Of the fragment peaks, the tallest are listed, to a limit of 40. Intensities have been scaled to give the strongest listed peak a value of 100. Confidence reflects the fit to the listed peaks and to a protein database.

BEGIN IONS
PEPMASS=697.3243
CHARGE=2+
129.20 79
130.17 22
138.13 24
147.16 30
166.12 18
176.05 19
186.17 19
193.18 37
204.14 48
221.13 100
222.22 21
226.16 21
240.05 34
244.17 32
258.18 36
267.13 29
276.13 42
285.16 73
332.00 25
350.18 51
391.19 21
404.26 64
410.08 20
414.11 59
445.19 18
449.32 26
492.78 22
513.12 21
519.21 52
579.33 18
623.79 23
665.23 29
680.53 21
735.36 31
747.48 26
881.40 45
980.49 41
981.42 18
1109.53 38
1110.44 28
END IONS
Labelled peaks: 147.16 y1 +K; 276.13 y2 +E; 404.26 y3 +K; 519.21 y4 +D; 881.40 y7 +SFQ; 980.49 y8 +V; 1109.53 y9 +E; 623.79 y10^2+ +H; 285.16 b2 +M(+15.99)H; 414.11 b3 +E; 513.12 b4 +V; 258.18 y2-18; 267.13 b2-18; 981.42 y8 isotope; 1110.44 y9 isotope
Top hit: M(+15.99)HEVSFQDKEK
Reliability: secure, 99%
Precursor error: -0.2 ppm | Observed mass: 1392.634 Da

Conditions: The sample originates from Mus musculus. Experimental condition: material: spinal cord lysate; extract: SDS-PAGE gel slice, in-gel trypsin digest. Measured on Orbitrap Fusion Lumos. MS2 resolution: low (0.5 m/z tolerance).